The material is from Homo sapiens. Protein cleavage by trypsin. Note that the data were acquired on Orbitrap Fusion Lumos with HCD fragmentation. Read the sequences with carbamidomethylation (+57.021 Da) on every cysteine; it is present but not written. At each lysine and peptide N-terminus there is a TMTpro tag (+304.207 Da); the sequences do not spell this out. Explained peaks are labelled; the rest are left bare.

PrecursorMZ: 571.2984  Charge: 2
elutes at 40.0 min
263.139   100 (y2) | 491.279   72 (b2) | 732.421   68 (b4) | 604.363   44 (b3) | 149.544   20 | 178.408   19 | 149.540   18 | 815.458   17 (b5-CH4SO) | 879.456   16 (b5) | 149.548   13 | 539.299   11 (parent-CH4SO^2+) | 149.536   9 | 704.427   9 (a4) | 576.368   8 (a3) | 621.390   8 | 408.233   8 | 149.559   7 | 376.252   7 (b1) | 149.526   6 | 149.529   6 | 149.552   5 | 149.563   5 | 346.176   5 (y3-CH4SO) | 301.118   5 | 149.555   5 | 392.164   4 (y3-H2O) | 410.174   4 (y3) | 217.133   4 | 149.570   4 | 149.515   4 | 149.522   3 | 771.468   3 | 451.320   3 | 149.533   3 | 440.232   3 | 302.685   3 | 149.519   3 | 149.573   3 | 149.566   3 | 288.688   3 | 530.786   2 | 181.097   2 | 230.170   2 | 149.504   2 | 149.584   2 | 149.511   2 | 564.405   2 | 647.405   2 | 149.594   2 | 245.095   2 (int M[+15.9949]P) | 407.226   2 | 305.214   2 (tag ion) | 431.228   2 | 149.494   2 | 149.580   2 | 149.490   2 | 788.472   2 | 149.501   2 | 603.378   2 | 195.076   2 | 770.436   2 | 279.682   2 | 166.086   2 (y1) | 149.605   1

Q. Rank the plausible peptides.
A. ADIQM[+15.9949]PF, probability 99%